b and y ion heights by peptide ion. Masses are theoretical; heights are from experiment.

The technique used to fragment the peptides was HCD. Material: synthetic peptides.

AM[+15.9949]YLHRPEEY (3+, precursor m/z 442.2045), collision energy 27
182.081[0.89] y1
219.080[0.27] b2
316.647[0.02] b5++
382.143[0.14] b3
394.697[0.08] b6++
415.693[0.35] y6++
472.235[0.25] y7++
495.227[0.05] b4
507.745[0.38] b8++
537.219[0.18] y4
553.767[0.68] y8++
572.266[1.00] b9++
627.285[0.86] y9++
632.286[0.05] b5
693.320[0.24] y5
788.387[0.08] b6
830.379[0.31] y6
943.463[0.11] y7
1106.526[0.02] y8

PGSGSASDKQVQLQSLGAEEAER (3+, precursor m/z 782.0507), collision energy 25
571.775[0.22] b12++
628.318[0.22] b13++
692.347[0.33] b14++
704.321[0.22] y6
735.863[0.33] b15++
761.342[1.00] y7
792.405[0.33] b16++
874.427[0.22] y8
961.458[0.56] y9
1089.517[0.33] y10
1124.046[0.11] y22++
1202.601[0.22] y11

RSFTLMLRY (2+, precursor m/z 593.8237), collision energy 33
182.081[0.30] y1
244.140[0.06] b2
338.182[0.08] y2
451.266[0.06] y3
492.257[0.10] b4
503.287[0.96] b8++
582.307[0.12] y4
605.341[0.56] b5
695.391[0.12] y5
736.381[1.00] b6
796.439[0.22] y6
849.465[0.54] b7
943.507[0.32] y7
1030.539[0.66] y8

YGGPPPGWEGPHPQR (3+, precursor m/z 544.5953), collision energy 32
175.119[0.04] y1
221.092[0.09] b2
278.114[0.07] b3
346.185[0.04] y6++
375.166[0.02] b4
400.230[0.13] y3
472.219[0.02] b5
503.746[0.02] y8++
532.257[0.05] y9++
580.783[0.46] y10++
629.310[1.00] y11++
634.342[0.03] y5
677.836[0.22] y12++
691.363[0.09] y6
706.347[0.04] y13++
734.858[0.09] y14++
820.406[0.05] y7
1006.485[0.01] y8
1063.507[0.03] y9
1160.560[0.10] y10
1257.612[0.07] y11

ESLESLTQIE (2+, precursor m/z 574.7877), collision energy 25
148.060[1.00] y1
261.145[0.83] y2
330.166[0.22] b3
389.203[0.14] y3
459.209[0.17] b4
490.251[0.22] y4
659.325[0.23] b6
690.367[0.08] y6
760.372[0.10] b7
888.431[0.57] b8
1001.515[0.26] b9

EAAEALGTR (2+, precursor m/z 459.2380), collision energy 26
175.119[0.05] y1
201.087[0.49] b2
223.640[0.03] y4++
272.124[0.25] b3
276.167[0.06] y2
323.680[0.02] y6++
333.188[0.81] y3
359.198[0.03] y7++
401.167[0.03] b4
446.272[0.66] y4
472.204[0.02] b5
517.309[1.00] y5
646.352[0.40] y6
717.389[0.50] y7
788.426[0.04] y8

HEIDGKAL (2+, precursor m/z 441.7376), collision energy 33
132.102[0.39] y1
203.139[0.43] y2
267.109[1.00] b2
331.234[0.05] y3
340.672[0.07] b6++
376.190[0.61] b7++
380.193[0.27] b3
388.255[0.12] y4
495.220[0.44] b4
503.282[0.08] y5
552.241[0.41] b5
616.366[0.12] y6
680.336[0.28] b6
745.409[0.10] y7
751.373[0.04] b7

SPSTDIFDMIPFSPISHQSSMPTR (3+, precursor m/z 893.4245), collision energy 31
175.119[0.08] y1
185.092[0.23] b2
272.124[0.07] b3
373.172[0.03] b4
373.219[0.14] y3
472.224[0.06] y8++
488.199[0.34] b5
504.260[0.04] y4
515.740[0.06] y9++
572.282[0.02] y10++
591.292[0.05] y5
601.283[0.12] b6
620.809[0.35] y11++
664.325[0.30] y12++
678.324[0.18] y6
737.859[0.05] y13++
748.351[0.04] b7
786.385[1.00] y14++
806.383[0.20] y7
842.927[0.13] y15++
863.378[0.10] b8
908.448[0.04] y16++
943.441[0.17] y8
965.961[0.06] y17++
994.419[0.08] b9
1030.474[0.23] y9
1039.495[0.05] y18++
1096.037[0.03] y19++
1107.503[0.06] b10
1143.557[0.08] y10
1153.551[0.02] y20++
1240.610[0.35] y11
1247.591[0.03] y22++
1327.642[0.12] y12
1474.711[0.07] y13
1571.763[0.52] y14
1684.848[0.02] y15

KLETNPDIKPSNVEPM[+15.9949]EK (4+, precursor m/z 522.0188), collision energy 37
147.113[0.07] y1
242.186[0.10] b2
260.625[0.08] y4++
276.155[0.08] y2
371.229[0.08] b3
392.197[0.01] y10+++
423.191[0.10] y3
456.245[0.54] b8++
472.277[0.09] b4
479.596[0.01] b13+++
500.585[0.03] y13+++
520.244[1.00] y4
523.745[0.04] y9++
586.320[0.14] b5
587.792[0.04] y10++
612.335[0.02] b11++
644.334[0.03] y11++
649.286[0.10] y5
669.357[0.08] b12++
701.848[0.02] y12++
718.891[0.03] b13++
748.355[0.03] y6
750.374[0.02] y13++
798.399[0.11] b7
911.483[0.11] b8
949.430[0.02] y8
1039.578[0.05] b9
1046.482[0.09] y9

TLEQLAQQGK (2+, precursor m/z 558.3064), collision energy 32
147.113[0.07] y1
204.134[0.23] y2
215.139[0.98] b2
322.690[0.03] y6++
332.193[0.33] y3
344.182[0.19] b3
386.719[0.03] y7++
451.241[0.03] y8++
460.251[0.28] y4
472.240[0.11] b4
507.783[0.02] y9++
531.289[0.92] y5
585.324[0.05] b5
644.373[0.65] y6
656.361[0.02] b6
772.431[0.40] y7
784.420[0.02] b7
901.474[1.00] y8
1014.558[0.02] y9

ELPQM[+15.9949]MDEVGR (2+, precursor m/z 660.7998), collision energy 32
175.119[0.04] y1
232.140[0.08] y2
243.134[0.05] b2
331.209[0.06] y3
427.181[0.01] y7++
460.251[0.11] y4
491.210[0.05] y8++
539.736[1.00] y9++
575.278[0.09] y5
596.278[0.03] y10++
706.319[0.15] y6
853.354[0.23] y7
981.413[0.06] y8
1078.466[0.14] y9

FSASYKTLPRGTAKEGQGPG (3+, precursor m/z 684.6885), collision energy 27
173.092[0.18] y2
230.114[0.14] y3
235.108[0.14] b2
577.799[0.09] y12++
634.341[0.05] y13++
684.865[1.00] y14++
748.913[0.27] y15++
830.444[0.23] y16++
873.960[0.32] y17++
909.479[0.27] y18++
911.976[0.14] b17++
940.487[0.14] b18++
952.995[0.14] y19++

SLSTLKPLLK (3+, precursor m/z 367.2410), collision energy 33
147.113[0.50] y1
187.144[0.18] y3++
201.123[0.25] b2
235.670[0.05] y4++
260.197[0.39] y2
288.155[0.02] b3
299.718[0.03] y5++
356.260[0.04] y6++
373.281[0.10] y3
406.784[0.11] y7++
450.300[0.15] y8++
470.334[1.00] y4
598.429[0.36] y5
711.513[0.25] y6
812.560[0.05] y7
899.592[0.02] y8

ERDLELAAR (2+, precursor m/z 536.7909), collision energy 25
175.119[0.15] y1
246.156[0.02] y2
286.151[0.08] b2
317.193[0.05] y3
401.178[0.08] b3
414.217[0.02] b7++
430.277[0.20] y4
449.735[0.01] b8++
472.270[1.00] y8++
559.320[0.05] y5
643.305[0.14] b5
672.404[0.11] y6
756.389[0.04] b6
787.431[0.12] y7
827.426[0.06] b7
898.463[0.11] b8